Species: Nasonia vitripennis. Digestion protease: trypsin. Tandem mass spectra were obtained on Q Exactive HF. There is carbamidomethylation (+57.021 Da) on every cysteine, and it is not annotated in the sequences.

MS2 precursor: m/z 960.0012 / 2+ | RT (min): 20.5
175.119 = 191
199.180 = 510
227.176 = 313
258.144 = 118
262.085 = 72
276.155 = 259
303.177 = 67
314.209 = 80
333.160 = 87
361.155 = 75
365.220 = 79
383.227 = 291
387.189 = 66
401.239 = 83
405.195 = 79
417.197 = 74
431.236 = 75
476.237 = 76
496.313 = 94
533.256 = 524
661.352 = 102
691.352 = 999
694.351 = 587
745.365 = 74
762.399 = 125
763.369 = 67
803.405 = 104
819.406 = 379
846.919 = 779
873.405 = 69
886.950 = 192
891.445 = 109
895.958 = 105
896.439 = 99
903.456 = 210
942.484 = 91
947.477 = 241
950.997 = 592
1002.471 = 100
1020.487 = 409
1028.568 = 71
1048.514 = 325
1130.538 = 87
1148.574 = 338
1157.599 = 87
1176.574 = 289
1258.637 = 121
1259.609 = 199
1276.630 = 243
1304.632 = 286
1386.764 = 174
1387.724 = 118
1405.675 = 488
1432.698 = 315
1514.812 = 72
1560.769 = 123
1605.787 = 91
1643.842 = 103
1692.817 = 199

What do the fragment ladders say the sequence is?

Neutral precursor mass: 1917.988 Da, from m/z 960.0012 at charge 2+.

y ladder from the C-terminus, baseline water + proton = 19.018:
y2 276.155: +257.137 = a gap that could be E + K, or R + T
y3 405.195: +129.040 = E
y4 476.237: +71.042 = A
y5 533.256: +57.019 = G
y6 661.352: +128.096 = K
y7 762.399: +101.047 = T
y8 891.445: +129.046 = E
y9 1020.487: +129.042 = E
y10 1148.574: +128.087 = K
y11 1276.630: +128.056 = Q
y12 1405.675: +129.045 = E
y14 1605.787: +200.112 = a gap that could be L/I + S, or T + V
y15 1692.817: +87.030 = S
Mass difference, last y ion to MH+: 226.18 = maybe L/I + L/I

In the b series, reading runs from the N-terminus and begins at a proton (1.007):
b2 227.176: +226.169 = maybe L/I + L/I
b3 314.209: +87.033 = S
b4 401.239: +87.030 = S
b? 1028.568: +627.329 = residues left unassigned
b? 1157.599: +129.031 = E
b? 1258.637: +101.038 = T
b? 1643.842: +385.205 = residues left unassigned
Mass difference, last b ion to MH+ minus H2O: 257.14 = a gap that could be E + K, or R + T

Between the cleavages of b 401.239 and y 1405.675, by the precursor mass: 113.09 = L/I

Result: <gap 226.169>SSLEQKEETKGAE<gap 257.137>, incomplete where a mass is shown. Mass does not tell L from I, so L stands for either.

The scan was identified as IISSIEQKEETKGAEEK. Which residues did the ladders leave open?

The gap of 226.169 is II, calculated 226.168.
The gap of 257.137 is EK, calculated 257.138.
Peptide mass: 1917.990 Da (calculated).

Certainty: 0.99
Assignments:
199.18  a2
227.18  b2
258.14  y2-H2O
276.16  y2
314.21  b3
383.23  b4-H2O
387.19  y3-H2O
401.24  b4
405.20  y3
417.20  int(SSIE)
476.24  y4
496.31  b5-H2O
533.26  y5
661.35  y6
694.35  y12-H2O^2+
745.37  y7-NH3
762.40  y7
803.41  y14^2+
846.92  y15^2+
886.95  b16^2+
891.45  y8
903.46  y16^2+
951.00  parent-H2O^2+
1002.47  y9-H2O
1020.49  y9
1028.57  b9
1148.57  y10
1157.60  b10
1258.64  b11
1259.61  y11-NH3
1276.63  y11
1386.76  b12
1405.68  y12
1514.81  b14
1605.79  y14
1643.84  b15
1692.82  y15
Likely co-fragmented peptide: M[Oxidation]GGVQQQQTQQPYQQR, 2+, precursor 960.95. Ions: y1 175.12, b3 262.09, y2 303.18, b4 361.16, y3 431.24, y5 691.35, y6 819.41, y8 1048.51, y9 1176.57, y10 1304.63, y11 1432.70